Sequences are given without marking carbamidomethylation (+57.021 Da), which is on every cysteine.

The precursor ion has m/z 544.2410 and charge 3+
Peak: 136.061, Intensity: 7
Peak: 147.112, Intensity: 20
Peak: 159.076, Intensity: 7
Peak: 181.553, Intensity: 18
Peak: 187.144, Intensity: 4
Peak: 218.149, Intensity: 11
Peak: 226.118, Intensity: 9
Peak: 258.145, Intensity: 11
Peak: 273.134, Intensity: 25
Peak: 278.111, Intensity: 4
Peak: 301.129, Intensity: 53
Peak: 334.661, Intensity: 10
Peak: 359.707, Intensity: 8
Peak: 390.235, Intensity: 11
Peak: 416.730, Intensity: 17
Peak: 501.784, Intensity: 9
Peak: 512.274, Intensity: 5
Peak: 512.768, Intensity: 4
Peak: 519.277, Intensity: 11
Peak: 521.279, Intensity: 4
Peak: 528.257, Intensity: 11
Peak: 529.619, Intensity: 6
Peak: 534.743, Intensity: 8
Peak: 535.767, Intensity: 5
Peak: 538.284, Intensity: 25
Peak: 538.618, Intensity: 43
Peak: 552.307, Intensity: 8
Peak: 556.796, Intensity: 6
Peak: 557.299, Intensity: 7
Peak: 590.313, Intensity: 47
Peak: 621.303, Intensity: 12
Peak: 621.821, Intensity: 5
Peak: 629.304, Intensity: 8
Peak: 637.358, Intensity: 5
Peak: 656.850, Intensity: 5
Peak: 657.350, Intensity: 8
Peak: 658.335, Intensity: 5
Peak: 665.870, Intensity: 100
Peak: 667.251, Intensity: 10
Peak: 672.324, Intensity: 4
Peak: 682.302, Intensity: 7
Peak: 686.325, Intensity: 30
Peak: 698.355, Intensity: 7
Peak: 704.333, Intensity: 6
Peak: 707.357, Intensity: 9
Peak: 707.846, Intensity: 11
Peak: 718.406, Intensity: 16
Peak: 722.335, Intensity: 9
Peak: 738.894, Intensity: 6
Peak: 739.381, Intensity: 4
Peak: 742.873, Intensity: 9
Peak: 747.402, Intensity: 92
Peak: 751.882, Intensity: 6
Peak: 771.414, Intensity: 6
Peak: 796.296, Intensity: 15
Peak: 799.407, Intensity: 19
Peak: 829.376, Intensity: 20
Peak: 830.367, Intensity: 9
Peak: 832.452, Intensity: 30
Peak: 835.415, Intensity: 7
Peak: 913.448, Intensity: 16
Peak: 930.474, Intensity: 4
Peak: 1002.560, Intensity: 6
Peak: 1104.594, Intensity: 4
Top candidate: KEYEATLEECCAK (confidence 0.80)
Precursor neutral mass: 1629.701 Da
Labelled peaks:
y1	147.112
y2	218.149
b2	258.145
y5	667.251
b6	722.335
y6	796.296
b7	835.415

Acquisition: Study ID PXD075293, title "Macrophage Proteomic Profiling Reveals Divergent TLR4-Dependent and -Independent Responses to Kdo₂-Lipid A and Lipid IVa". Derived from Mus musculus. Sample conditions: strain: immortalized bone-marrow-derived macrophages (iBMDM); material: cells; genotype: AOAH knockout; treatment: Pam3CSK4 priming then transfected Kdo2-lipid A (double stimulation); time: 6 h priming then 24 h transfection. Proteins were digested with trypsin. Run on LTQ Orbitrap Elite, fragmented with HCD.